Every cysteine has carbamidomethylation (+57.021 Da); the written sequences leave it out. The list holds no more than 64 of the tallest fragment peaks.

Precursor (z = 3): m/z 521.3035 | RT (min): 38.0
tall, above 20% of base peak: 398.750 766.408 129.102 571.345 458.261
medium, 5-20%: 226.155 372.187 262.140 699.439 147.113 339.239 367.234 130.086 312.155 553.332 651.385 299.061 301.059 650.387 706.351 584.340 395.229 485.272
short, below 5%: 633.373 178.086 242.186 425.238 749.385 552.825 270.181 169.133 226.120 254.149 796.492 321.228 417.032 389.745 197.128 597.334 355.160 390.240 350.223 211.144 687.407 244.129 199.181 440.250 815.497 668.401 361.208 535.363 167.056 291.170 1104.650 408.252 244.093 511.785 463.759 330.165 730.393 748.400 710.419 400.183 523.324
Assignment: [-17.0265]-QGIIKQDPKLPVDK
Chance of being right: 0.99
Elemental formula: C71H120N18O21; Theoretical neutral mass: 1560.8875 Da; Mass error: +0.7 ppm; Intensity explained: 88%; Bond coverage: 10 of 13; Protein: ADP-ribosylation factor-binding protein GGA2 (GGA2, Q9UJY4); Position in protein: 158-171; Order not fixed by the main ion series: Q1-I4
Explained peaks: 398.750 y7++ | 766.408 b7+ | 129.102 y1-H2O+ | 571.345 y5+ | 458.261 y4+ | 226.155 internal PK | 372.187 internal KQD | 262.140 y2+ | 699.439 y6+ | 147.113 y1+ | 339.239 internal PKL | 367.234 a4+ | 130.086 y1-NH3+ | 312.155 internal PVD | 553.332 y5-H2O+ | 651.385 b6+ | 650.387 internal PKLPVD | 584.340 y10++ | 395.229 b4+ | 485.272 internal IKQD | 633.373 b6-H2O+ | 242.186 internal IK | 425.238 internal LPVD | 749.385 b7-NH3+ | 552.825 b10++ | 169.133 internal PV-CO | 254.149 a3+ | 796.492 y7+ | 389.745 y7-H2O++ | 197.128 internal PV | 390.240 y7-NH3++ | 350.223 y6++ | 211.144 internal LP | 244.129 y2-H2O+ | 440.250 y4-H2O+ | 361.208 y3+ | 535.363 internal PKLPV | 1104.650 b10+ | 244.093 internal QD | 748.400 b7-H2O+ | 523.324 b5+

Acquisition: Biological source: Homo sapiens. The digest was prepared with trypsin. Precursors were fragmented using HCD.